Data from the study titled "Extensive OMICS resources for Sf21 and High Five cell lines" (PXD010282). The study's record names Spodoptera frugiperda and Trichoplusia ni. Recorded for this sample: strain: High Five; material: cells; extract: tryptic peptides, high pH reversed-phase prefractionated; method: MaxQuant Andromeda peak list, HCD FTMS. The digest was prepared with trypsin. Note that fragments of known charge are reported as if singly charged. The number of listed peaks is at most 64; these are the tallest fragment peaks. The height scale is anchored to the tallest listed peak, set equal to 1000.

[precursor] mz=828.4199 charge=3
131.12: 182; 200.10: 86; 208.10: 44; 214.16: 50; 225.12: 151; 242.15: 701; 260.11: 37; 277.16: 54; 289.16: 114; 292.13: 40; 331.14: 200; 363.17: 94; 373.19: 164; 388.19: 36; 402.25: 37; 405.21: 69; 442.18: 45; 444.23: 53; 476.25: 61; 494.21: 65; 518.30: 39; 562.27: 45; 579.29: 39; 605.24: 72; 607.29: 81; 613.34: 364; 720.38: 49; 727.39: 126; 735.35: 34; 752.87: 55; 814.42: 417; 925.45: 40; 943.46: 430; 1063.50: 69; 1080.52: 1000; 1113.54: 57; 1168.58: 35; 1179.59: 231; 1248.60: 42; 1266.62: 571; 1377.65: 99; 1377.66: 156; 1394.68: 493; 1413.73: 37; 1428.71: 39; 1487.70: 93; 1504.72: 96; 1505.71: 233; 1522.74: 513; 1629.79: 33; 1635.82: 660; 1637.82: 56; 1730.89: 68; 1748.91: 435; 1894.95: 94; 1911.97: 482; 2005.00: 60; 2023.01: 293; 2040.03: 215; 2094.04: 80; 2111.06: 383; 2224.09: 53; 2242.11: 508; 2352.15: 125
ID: IQMAQYLLQQSVHESNPNLGGR
Certainty: 0.99
Modifications: none
Theoretical neutral mass: 2482.2387 Da
Precursor mass error: -0.3 ppm
Source protein: Heterogeneous nuclear ribonucleoprotein K isoform X2 (LOC113503775, A0A7E5WLW4)
Protein's organism: Trichoplusia ni
Order taken from the database: I1-Q2, P17-N18, G20-R22
Peaks accounted for: 289.16 (y3 +GGR), 402.25 (y4 +L), 613.34 (y6 +PN), 727.39 (y7 +N), 814.42 (y8 +S), 943.46 (y9 +E), 1080.52 (y10 +H), 1179.59 (y11 +V), 1266.62 (y12 +S), 1394.68 (y13 +Q), 1522.74 (y14 +Q), 1635.82 (y15 +L), 1748.91 (y16 +L), 1911.97 (y17 +Y), 2040.03 (y18 +Q), 2111.06 (y19 +A), 2242.11 (y20 +M), 242.15 (b2 +IQ), 373.19 (b3 +M), 444.23 (b4 +A), 735.35 (b6 +QY), 925.45 (y9-18), 1063.50 (y10-17), 1248.60 (y12-18), 1377.65 (y13-17), 1504.72 (y14-18), 1505.71 (y14-17), 752.87 (y14-18^2), 1730.89 (y16-18), 1894.95 (y17-17), 2023.01 (y18-17), 2094.04 (y19-17), 2224.09 (y20-18), 2352.15 (y21-18), 225.12 (b2-17), 214.16 (a2), 200.10 (int(AQ)), 260.11 (int(QM)), 277.16 (int(YL)), 292.13 (int(QY)), 331.14 (int(QMA)), 363.17 (int(AQY)), 405.21 (int(QYL)), 476.25 (int(AQYL)), 494.21 (int(MAQY)), 518.30 (int(QYLL))